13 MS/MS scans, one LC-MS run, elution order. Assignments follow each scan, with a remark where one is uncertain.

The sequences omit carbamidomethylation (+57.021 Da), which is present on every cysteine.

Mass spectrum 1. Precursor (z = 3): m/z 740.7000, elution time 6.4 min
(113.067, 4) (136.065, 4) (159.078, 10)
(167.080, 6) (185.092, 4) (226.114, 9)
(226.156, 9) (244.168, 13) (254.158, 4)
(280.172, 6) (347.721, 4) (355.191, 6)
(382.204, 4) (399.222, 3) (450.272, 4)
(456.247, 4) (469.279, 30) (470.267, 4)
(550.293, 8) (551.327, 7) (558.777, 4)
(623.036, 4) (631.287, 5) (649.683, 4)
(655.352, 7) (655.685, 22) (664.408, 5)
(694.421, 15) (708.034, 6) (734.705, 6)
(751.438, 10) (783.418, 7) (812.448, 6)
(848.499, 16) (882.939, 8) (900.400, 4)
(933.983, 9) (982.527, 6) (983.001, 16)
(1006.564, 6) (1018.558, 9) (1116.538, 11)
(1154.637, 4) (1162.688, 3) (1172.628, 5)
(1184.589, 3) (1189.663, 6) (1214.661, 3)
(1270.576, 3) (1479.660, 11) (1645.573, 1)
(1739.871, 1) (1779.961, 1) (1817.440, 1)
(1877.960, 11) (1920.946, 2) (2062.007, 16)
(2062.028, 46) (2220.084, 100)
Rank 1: GTPSLTPRLT[Phospho]PTGS[Phospho]PKPQPK
Confidence: 0.75
Other contenders: GTPSLTPRLT[Phospho]PT[Phospho]GSPKPQPK [0.10]; anything else [0.15]
Peak identities, taking the likeliest candidate:
244.168  y(2)
469.279  y(4)
694.421  y(6)
347.721  y(6)²⁺
1116.538  y(10)
558.777  y(10)²⁺
882.939  y(15)²⁺
1877.960  y(16)
983.001  y(17)²⁺
2062.007  y(18)
159.078  b(2)
456.247  b(5)
226.156  y(2)-H2O
355.191  y(3)-NH3
1018.558  y(10)-H3PO4
783.418  y(14)-H3PO4²⁺
1779.961  y(16)-H3PO4
933.983  y(17)-H3PO4²⁺
982.527  y(18)-H3PO4²⁺
1006.564  b(10)-H3PO4
1184.589  b(11)-NH3
708.034  precursor-H3PO4³⁺
734.705  precursor-H2O³⁺

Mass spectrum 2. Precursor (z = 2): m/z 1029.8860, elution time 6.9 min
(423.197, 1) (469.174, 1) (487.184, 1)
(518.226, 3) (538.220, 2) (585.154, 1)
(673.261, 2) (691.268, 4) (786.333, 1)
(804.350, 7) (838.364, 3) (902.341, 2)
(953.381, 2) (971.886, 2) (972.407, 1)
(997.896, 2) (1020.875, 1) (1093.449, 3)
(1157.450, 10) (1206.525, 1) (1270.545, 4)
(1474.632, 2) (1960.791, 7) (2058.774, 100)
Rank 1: GSGS[Phospho]TDGFIGM[Oxidation]DSNVDM[Oxidation]EK
Confidence: 0.40
Other contenders: GS[Phospho]GSTDGFIGM[Oxidation]DSNVDM[Oxidation]EK [0.35]; GSGST[Phospho]DGFIGM[Oxidation]DSNVDM[Oxidation]EK [0.10]
Peak identities, taking the likeliest candidate:
423.197  y(3)
538.220  y(4)
838.364  y(7)
953.381  y(8)
1157.450  y(10)
1270.545  y(11)
1474.632  y(13)
585.154  b(6)
902.341  b(9)
1093.449  y(10)-CH4SO
786.333  y(14)-H2O²⁺
487.184  b(6)-H3PO4
691.268  b(8)-H3PO4
804.350  b(9)-H3PO4
997.896  precursor-CH4SO²⁺
1020.875  precursor-H2O²⁺
2058.774  precursor

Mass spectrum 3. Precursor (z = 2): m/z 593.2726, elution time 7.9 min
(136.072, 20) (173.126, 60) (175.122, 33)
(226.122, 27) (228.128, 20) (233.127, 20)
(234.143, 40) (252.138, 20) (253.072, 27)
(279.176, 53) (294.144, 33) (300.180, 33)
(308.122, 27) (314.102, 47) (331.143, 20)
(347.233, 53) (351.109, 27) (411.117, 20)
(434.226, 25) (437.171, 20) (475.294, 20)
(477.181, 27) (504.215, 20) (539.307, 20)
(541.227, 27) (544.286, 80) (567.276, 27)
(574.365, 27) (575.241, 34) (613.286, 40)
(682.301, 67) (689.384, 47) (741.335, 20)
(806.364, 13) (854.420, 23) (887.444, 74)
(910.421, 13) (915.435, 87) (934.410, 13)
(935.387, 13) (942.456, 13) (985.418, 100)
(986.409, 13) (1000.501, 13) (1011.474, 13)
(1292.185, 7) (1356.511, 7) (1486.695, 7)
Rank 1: SLS[Phospho]EDVQLSK
Confidence: 0.95
Modified residues: phosphorylation on S3
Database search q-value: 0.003
Peak identities:
234.143  y(2)
347.233  y(3)
475.294  y(4)
574.365  y(5)
689.384  y(6)
985.418  y(8)
887.444  y(8)-H3PO4
613.286  b(6)-H3PO4
741.335  b(7)-H3PO4
854.420  b(8)-H3PO4
934.410  b(8)-H2O
935.387  b(8)-NH3
173.126  a(2)
544.286  precursor-H3PO4²⁺

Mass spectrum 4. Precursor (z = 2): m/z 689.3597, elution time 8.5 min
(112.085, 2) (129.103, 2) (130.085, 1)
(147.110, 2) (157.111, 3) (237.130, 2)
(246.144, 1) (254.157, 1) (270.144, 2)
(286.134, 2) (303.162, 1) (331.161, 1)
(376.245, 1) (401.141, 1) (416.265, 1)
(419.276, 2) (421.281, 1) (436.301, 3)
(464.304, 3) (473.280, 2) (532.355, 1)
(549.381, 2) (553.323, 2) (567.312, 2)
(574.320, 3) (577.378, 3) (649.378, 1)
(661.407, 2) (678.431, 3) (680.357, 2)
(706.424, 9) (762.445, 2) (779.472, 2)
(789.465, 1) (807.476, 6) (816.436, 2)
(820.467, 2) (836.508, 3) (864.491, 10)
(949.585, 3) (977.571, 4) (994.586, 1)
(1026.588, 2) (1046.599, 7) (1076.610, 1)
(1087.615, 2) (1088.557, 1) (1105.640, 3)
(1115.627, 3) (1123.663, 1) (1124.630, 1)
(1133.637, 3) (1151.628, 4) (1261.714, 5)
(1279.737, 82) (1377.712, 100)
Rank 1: RPPILETGLS[Phospho]SK
Confidence: 0.70
Other contenders: RPPILETGLSS[Phospho]K [0.25]
Peak identities, taking the likeliest candidate:
401.141  y(3)
254.157  b(2)
464.304  b(4)
577.378  b(5)
706.424  b(6)
807.476  b(7)
864.491  b(8)
977.571  b(9)
129.103  y(1)-H2O
130.085  y(1)-NH3
303.162  y(3)-H3PO4
473.280  y(5)-H3PO4
574.320  y(6)-H3PO4
816.436  y(8)-H3PO4
1026.588  y(10)-H3PO4
237.130  b(2)-NH3
789.465  b(7)-H2O
1046.599  b(10)-H3PO4
1133.637  b(11)-H3PO4
567.312  b(11)-H3PO4²⁺
436.301  a(4)
549.381  a(5)
678.431  a(6)
779.472  a(7)
949.585  a(9)
680.357  precursor-H2O²⁺
1377.712  precursor
112.085  immonium R-NH3

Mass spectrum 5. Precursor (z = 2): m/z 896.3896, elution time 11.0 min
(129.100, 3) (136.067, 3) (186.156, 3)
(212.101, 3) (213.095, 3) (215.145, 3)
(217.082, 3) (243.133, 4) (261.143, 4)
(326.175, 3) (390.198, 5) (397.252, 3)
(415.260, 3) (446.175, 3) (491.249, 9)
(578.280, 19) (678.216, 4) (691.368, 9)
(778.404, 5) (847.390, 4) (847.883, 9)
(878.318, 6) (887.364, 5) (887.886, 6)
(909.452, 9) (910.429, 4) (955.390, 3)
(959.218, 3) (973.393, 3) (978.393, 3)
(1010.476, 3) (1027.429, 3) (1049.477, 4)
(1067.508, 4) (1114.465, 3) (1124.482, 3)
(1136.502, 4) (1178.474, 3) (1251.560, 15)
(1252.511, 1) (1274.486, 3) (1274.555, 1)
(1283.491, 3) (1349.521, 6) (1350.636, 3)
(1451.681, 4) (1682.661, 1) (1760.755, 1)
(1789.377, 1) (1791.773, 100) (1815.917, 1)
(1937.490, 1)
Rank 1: LETVDS[Phospho]GTMSISTENK
Confidence: 0.98
Modified residues: phosphorylation on S6
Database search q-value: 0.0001
Peak identities:
390.198  y(3)
491.249  y(4)
578.280  y(5)
691.368  y(6)
778.404  y(7)
909.452  y(8)
1010.476  y(9)
1067.508  y(10)
1349.521  y(12)
243.133  b(2)
1049.477  y(10)-H2O
1251.560  y(12)-H3PO4
1350.636  y(13)-H3PO4
1451.681  y(14)-H3PO4
326.175  b(3)-H2O
847.390  precursor-H3PO4²⁺
887.886  precursor-NH3²⁺
1791.773  precursor

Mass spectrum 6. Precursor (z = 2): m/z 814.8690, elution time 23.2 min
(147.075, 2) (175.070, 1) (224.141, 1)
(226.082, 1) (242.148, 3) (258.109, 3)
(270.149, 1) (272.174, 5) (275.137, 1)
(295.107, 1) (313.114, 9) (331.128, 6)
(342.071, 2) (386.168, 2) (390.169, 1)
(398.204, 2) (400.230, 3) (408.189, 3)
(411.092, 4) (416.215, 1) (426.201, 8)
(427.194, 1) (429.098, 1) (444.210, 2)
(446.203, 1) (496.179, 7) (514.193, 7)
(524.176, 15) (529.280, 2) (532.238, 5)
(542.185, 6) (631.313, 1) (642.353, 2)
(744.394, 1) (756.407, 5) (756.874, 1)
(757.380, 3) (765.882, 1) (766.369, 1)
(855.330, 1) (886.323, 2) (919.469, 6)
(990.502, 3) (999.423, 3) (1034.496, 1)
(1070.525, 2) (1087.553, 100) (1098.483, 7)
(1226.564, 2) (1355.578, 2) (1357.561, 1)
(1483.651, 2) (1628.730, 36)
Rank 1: SSS[Phospho]SIPAYNLEQPR
Confidence: 0.70
Other contenders: S[Phospho]SSSIPAYNLEQPR [0.15]; SS[Phospho]SSIPAYNLEQPR [0.10]
Peak identities, taking the likeliest candidate:
272.174  y(2)
400.230  y(3)
529.280  y(4)
642.353  y(5)
756.407  y(6)
919.469  y(7)
990.502  y(8)
1087.553  y(9)
175.070  b(2)
342.071  b(3)
429.098  b(4)
542.185  b(5)
1357.561  b(12)
1070.525  y(9)-NH3
331.128  b(4)-H3PO4
411.092  b(4)-H2O
444.210  b(5)-H3PO4
524.176  b(5)-H2O
855.330  b(8)-H2O
147.075  a(2)
514.193  a(5)
765.882  precursor-H3PO4²⁺
1628.730  precursor
258.109  int. EQ
446.203  int. PAYN

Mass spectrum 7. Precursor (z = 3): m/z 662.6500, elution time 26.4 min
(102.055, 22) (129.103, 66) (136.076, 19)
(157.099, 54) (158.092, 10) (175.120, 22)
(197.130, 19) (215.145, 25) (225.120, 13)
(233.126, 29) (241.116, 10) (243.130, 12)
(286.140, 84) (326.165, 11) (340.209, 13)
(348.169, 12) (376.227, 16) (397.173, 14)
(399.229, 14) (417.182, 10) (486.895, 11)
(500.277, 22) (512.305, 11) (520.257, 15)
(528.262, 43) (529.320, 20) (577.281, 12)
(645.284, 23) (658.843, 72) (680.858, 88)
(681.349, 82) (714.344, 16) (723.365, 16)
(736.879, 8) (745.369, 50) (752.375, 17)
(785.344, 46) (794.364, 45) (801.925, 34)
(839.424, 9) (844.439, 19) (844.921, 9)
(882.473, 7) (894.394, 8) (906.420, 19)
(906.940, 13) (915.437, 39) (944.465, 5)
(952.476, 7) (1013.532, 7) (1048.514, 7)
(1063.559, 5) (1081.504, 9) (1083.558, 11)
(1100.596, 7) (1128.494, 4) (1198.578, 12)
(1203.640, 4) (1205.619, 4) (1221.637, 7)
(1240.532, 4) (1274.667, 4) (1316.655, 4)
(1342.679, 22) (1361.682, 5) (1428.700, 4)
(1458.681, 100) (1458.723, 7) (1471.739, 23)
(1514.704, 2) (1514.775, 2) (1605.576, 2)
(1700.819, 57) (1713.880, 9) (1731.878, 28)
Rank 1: GVEIEPYSSLNTS[Phospho]PTRR
Confidence: 0.85
Other contenders: GVEIEPYSSLNT[Phospho]SPTRR [0.05]
Modified residues: phosphorylation on S13
Peak identities, taking the likeliest candidate:
175.120  y(1)
529.320  y(4)
1198.578  y(10)
1458.681  y(12)
794.364  y(13)²⁺
1700.819  y(14)
915.437  y(15)²⁺
157.099  b(2)
286.140  b(3)
399.229  b(4)
528.262  b(5)
906.420  b(16)²⁺
158.092  y(1)-NH3
512.305  y(4)-NH3
894.394  y(7)-NH3
1013.532  y(9)-H3PO4
1100.596  y(10)-H3PO4
680.858  y(12)-H3PO4²⁺
745.369  y(13)-H3PO4²⁺
785.344  y(13)-H2O²⁺
801.925  y(14)-H3PO4²⁺
1731.878  y(15)-H3PO4
1713.880  b(16)-H3PO4
129.103  a(2)
500.277  a(5)
102.055  immonium E
136.076  immonium Y

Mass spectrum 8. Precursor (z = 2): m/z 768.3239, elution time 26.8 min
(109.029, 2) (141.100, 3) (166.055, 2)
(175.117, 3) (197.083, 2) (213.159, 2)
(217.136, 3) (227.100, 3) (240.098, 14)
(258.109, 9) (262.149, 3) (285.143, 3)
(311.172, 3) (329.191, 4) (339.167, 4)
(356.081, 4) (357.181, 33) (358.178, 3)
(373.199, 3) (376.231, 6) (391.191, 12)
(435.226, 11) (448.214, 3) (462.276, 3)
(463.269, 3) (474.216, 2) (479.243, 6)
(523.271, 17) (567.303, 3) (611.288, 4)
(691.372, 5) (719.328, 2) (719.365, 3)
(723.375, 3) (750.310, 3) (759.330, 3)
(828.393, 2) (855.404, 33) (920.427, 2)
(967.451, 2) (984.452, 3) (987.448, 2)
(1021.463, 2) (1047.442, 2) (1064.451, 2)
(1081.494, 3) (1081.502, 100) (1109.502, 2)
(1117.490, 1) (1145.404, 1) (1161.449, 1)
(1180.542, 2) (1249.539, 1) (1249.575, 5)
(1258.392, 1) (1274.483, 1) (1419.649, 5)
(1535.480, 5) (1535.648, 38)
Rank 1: STS[Phospho]VPEPFYGESR
Confidence: 0.75
Other contenders: S[Phospho]TSVPEPFYGESR [0.20]
Peak identities, taking the likeliest candidate:
175.117  y(1)
262.149  y(2)
391.191  y(3)
448.214  y(4)
611.288  y(5)
855.404  y(7)
984.452  y(8)
1081.494  y(9)
1180.542  y(10)
356.081  b(3)
1274.483  b(11)
1064.451  y(9)-NH3
1249.575  y(11)-H3PO4
258.109  b(3)-H3PO4
357.181  b(4)-H3PO4
719.328  precursor-H3PO4²⁺
759.330  precursor-H2O²⁺

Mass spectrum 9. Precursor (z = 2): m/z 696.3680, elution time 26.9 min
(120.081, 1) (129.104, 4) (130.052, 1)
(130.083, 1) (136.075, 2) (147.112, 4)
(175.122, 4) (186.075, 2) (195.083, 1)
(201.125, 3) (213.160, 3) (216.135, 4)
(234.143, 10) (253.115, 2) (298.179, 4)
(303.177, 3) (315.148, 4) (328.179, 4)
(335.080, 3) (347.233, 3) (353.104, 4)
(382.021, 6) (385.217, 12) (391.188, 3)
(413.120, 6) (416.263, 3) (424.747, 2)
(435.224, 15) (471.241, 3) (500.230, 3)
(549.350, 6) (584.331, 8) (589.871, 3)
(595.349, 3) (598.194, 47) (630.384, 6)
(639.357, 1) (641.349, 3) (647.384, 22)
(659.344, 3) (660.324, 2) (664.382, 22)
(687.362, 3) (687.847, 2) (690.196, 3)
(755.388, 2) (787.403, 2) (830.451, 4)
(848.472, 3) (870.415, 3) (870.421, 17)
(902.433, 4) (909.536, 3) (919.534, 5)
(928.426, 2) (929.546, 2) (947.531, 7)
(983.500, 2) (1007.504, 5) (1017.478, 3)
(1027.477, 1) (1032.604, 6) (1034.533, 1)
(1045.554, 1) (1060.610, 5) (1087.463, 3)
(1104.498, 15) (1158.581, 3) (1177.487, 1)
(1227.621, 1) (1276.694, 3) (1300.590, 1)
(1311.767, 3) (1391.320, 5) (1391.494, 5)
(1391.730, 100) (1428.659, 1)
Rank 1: DLRPIS[Phospho]PSVISK
Confidence: 0.99
Modified residues: phosphorylation on S6
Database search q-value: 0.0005
Peak identities:
147.112  y(1)
234.143  y(2)
347.233  y(3)
630.384  y(6)
1007.504  y(9)
1276.694  y(11)
385.217  b(3)
595.349  b(5)
1158.581  b(10)
130.083  y(1)-NH3
216.135  y(2)-H2O
909.536  y(9)-H3PO4
589.871  y(11)-H3PO4²⁺
664.382  b(6)-H3PO4
848.472  b(8)-H3PO4
928.426  b(8)-H2O
947.531  b(9)-H3PO4
1027.477  b(9)-H2O
1060.610  b(10)-H3PO4
1227.621  b(11)-H2O
201.125  a(2)
647.384  precursor-H3PO4²⁺
687.362  precursor-H2O²⁺
687.847  precursor-NH3²⁺

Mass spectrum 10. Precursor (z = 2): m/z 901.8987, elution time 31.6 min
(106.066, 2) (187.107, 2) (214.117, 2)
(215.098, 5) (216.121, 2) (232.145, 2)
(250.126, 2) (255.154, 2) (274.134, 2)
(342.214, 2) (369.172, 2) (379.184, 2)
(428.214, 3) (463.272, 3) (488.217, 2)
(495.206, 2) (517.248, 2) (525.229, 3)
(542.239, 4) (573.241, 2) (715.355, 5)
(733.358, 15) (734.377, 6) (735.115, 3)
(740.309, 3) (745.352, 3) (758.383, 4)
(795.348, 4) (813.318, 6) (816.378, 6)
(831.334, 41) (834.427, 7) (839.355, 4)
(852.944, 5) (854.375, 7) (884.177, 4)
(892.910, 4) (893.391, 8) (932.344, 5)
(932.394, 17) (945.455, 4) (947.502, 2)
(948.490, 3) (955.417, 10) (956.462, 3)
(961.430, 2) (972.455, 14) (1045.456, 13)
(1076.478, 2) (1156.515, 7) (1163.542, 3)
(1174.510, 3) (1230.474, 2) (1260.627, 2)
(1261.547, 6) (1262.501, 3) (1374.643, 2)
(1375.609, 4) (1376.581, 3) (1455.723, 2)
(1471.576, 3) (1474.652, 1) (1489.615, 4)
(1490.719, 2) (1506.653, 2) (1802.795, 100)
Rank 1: DVVNNSELTPTSS[Phospho]FGR
Confidence: 0.45
Other contenders: DVVNNSELTPTS[Phospho]SFGR [0.45]; DVVNNSELTPT[Phospho]SSFGR [0.10]
Peak identities, taking the likeliest candidate:
831.334  y(7)
932.394  y(8)
1045.456  y(9)
1174.510  y(10)
1261.547  y(11)
1375.609  y(12)
1489.615  y(13)
428.214  b(4)
972.455  b(9)
733.358  y(7)-H3PO4
813.318  y(7)-H2O
947.502  y(9)-H3PO4
1156.515  y(10)-H2O
1490.719  y(14)-H3PO4
525.229  b(5)-NH3
740.309  b(7)-H2O
854.375  b(8)-NH3
187.107  a(2)
892.910  precursor-H2O²⁺
893.391  precursor-NH3²⁺
1802.795  precursor
214.117  int. VN

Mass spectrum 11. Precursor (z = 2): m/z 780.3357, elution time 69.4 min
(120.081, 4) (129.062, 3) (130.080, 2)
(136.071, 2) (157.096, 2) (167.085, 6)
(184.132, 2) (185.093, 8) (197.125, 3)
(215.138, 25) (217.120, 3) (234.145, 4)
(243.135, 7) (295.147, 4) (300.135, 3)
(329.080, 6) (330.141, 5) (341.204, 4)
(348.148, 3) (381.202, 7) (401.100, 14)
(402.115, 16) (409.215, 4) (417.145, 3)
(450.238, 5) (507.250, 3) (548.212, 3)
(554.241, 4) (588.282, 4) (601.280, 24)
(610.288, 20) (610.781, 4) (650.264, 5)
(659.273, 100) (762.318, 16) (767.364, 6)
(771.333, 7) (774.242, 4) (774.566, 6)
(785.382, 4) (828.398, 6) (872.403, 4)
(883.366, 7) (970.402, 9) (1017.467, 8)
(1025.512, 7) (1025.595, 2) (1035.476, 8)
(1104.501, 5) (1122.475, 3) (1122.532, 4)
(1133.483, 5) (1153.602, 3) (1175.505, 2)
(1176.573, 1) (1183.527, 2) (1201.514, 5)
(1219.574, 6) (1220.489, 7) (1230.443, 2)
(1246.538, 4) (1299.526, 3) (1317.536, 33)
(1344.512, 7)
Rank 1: EIPSYSSFTS[Phospho]FSK
Confidence: 0.90
Other contenders: EIPSYSSFTSFS[Phospho]K [0.05]
Modified residues: phosphorylation on S10
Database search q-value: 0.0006
Peak identities, taking the likeliest candidate:
234.145  y(2)
548.212  y(4)
883.366  y(7)
970.402  y(8)
1220.489  y(10)
1317.536  y(11)
659.273  y(11)²⁺
243.135  b(2)
217.120  y(2)-NH3
450.238  y(4)-H3PO4
785.382  y(7)-H3PO4
872.403  y(8)-H3PO4
1035.476  y(9)-H3PO4
1122.532  y(10)-H3PO4
1219.574  y(11)-H3PO4
1299.526  y(11)-H2O
610.288  y(11)-H3PO4²⁺
650.264  y(11)-H2O²⁺
409.215  b(4)-H2O
215.138  a(2)
771.333  precursor-H2O²⁺
157.096  int. PS-CO
185.093  int. PS
120.081  immonium F

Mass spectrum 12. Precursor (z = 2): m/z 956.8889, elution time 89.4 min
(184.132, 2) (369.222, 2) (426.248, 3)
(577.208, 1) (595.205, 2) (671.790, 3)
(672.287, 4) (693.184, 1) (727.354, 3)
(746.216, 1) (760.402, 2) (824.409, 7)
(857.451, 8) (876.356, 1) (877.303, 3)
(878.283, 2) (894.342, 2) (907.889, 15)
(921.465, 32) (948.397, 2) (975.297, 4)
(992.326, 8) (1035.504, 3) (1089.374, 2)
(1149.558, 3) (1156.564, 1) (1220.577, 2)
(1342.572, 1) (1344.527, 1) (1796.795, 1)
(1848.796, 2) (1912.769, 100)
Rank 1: T[Phospho]M[Oxidation]SGGYANNPPPGM[Oxidation]GPPR
Confidence: 0.40
Other contenders: TM[Oxidation]S[Phospho]GGYANNPPPGM[Oxidation]GPPR [0.30]; TM[Oxidation]SGGY[Phospho]ANNPPPGM[Oxidation]GPPR [0.20]
Peak identities, taking the likeliest candidate:
369.222  y(3)
426.248  y(4)
727.354  y(7)
824.409  y(8)
921.465  y(9)
1035.504  y(10)
1149.558  y(11)
1220.577  y(12)
693.184  b(6)
878.283  b(8)
992.326  b(9)
1089.374  b(10)
746.216  b(7)-H2O
894.342  b(9)-H3PO4
975.297  b(9)-NH3
907.889  precursor-H3PO4²⁺
1912.769  precursor

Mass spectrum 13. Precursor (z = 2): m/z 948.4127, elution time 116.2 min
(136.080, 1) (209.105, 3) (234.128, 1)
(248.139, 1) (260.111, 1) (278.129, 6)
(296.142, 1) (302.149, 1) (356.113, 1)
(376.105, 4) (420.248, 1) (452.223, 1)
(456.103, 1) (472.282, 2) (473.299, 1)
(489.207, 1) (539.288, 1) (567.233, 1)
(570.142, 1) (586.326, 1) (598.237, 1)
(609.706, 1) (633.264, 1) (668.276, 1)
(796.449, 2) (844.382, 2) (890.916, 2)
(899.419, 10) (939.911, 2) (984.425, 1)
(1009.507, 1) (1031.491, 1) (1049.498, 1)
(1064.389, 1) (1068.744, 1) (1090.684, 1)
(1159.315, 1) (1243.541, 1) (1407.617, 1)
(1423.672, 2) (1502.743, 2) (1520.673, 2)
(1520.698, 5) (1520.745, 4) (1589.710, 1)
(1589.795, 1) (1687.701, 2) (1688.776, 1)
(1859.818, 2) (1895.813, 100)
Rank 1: AHS[Phospho]PPTSELENNGSFTK
Confidence: 0.90
Modified residues: phosphorylation on S3
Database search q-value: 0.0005
Peak identities:
539.288  y(5)
1009.507  y(9)
1423.672  y(13)
1520.745  y(14)
1687.701  y(15)
844.382  y(15)²⁺
209.105  b(2)
376.105  b(3)
1502.743  y(14)-H2O
278.129  b(3)-H3PO4
1031.491  b(10)-H3PO4
899.419  precursor-H3PO4²⁺
939.911  precursor-NH3²⁺

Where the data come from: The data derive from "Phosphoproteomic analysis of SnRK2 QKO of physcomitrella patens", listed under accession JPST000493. Phosphopeptide analysis by LC-MS/MS on a TripleTOF 5600; identification with Mascot and label-free quantification with Skyline. The proteins underwent trypsin digestion. The instrument in this experiment was TripleTOF 5600.